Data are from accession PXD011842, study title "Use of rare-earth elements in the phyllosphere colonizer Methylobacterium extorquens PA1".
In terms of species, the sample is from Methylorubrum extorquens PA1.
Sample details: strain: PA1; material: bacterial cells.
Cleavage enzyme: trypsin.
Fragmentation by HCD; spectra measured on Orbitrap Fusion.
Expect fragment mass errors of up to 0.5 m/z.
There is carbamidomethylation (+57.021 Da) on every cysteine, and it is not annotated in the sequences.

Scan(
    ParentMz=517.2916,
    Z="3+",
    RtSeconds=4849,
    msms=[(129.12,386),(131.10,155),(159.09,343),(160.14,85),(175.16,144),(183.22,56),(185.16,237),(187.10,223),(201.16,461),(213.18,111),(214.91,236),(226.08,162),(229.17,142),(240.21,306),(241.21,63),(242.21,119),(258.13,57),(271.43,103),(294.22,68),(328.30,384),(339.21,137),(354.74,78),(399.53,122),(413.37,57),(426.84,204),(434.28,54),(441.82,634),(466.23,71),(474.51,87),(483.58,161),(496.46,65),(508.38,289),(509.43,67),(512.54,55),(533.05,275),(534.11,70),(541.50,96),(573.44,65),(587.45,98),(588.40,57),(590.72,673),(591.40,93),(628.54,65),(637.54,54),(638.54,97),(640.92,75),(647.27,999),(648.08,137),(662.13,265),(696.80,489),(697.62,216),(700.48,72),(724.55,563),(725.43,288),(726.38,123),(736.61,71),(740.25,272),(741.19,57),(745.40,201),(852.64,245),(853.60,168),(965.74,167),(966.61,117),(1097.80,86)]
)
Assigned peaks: y1 +R 175.16, y4 +GYI 508.38, y5 +E 637.54, y6 +S 724.55, y7 +K 852.64, y7++ 426.84, y8 +L 965.74, y8++ 483.58, y9++ +V 533.05, y10++ +D 590.72, y11++ +L 647.27, y12++ +V 696.80, y13++ +S 740.25, b2 +AS 159.09, y8-H2O++ 474.51, b3-H2O 240.21, b11-H2O++ 541.50, y4 iso1 509.43, y6 iso1 725.43, y7 iso1 853.60, y8 iso1 966.61
Proposed peptides:
- ASVLDVLKSEGYIR 99%
Bond coverage: 11 of 13 | Source protein: Small ribosomal subunit protein uS8 (rpsH, A0A1S1PAI5) | Residues: 33-46 | Species: Methylorubrum extorquens | Observed mass: 1548.853 Da | Order not shown by the fragments: G11-I13